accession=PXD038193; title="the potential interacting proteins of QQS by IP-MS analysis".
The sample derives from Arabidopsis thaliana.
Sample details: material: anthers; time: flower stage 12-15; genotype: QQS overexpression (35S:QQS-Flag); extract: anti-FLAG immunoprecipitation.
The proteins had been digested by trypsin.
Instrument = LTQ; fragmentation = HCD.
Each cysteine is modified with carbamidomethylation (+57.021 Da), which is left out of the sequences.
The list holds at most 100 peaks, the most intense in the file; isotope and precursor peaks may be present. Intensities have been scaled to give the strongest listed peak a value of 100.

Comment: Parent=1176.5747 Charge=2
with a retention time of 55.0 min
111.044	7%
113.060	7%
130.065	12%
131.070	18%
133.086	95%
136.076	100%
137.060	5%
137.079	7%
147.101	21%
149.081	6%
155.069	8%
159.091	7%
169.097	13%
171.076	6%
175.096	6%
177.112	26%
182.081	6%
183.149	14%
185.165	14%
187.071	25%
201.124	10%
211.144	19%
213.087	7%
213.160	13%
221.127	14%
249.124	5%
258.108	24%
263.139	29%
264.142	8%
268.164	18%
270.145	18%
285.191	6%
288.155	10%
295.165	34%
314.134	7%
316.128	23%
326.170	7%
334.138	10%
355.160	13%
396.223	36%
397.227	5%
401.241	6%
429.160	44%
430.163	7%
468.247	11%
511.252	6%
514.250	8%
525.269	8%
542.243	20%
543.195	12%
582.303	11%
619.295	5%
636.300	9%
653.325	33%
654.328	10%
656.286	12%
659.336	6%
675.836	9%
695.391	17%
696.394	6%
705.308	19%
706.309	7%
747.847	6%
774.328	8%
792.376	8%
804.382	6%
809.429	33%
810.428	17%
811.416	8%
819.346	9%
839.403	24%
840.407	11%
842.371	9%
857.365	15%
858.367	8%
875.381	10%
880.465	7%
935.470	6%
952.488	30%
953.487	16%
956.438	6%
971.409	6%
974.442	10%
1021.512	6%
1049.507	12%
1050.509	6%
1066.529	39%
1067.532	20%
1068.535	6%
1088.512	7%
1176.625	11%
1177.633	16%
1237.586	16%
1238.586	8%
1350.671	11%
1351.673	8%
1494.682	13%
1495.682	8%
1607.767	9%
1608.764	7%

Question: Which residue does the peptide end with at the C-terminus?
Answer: Residue: tyrosine (Y).

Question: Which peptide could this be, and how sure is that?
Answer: DAAPLGQWLNPDTDLYSTVIY, probability 0.99

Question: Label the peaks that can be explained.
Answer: imm Y = 136.076 | imm Y iso1 = 137.079 | imm W = 159.091 | y1 = 182.081 | b2 = 187.071 | b3 = 258.108 | int PLG = 268.164 | int STV-H2O = 270.145 | int STV = 288.155 | y2 = 295.165 | int PDT = 314.134 | b4 = 355.160 | int PLGQ = 396.223 | int PLGQ iso1 = 397.227 | int STVI = 401.241 | int PDTD = 429.160 | int PDTD iso1 = 430.163 | b5 = 468.247 | b6 = 525.269 | int PDTDL = 542.243 | int PLGQW = 582.303 | b7-NH3 = 636.300 | b7 = 653.325 | b7 iso1 = 654.328 | int PLGQWL = 695.391 | int PLGQWL iso1 = 696.394 | int PDTDLY = 705.308 | int PDTDLY iso1 = 706.309 | b8 = 839.403 | b8 iso1 = 840.407 | b9 = 952.488 | b9 iso1 = 953.487 | b10-NH3 = 1049.507 | b10-NH3 iso1 = 1050.509 | b10 = 1066.529 | b10 iso1 = 1067.532 | b10 iso2 = 1068.535 | b14 = 1494.682 | b14 iso1 = 1495.682 | b15 = 1607.767 | b15 iso1 = 1608.764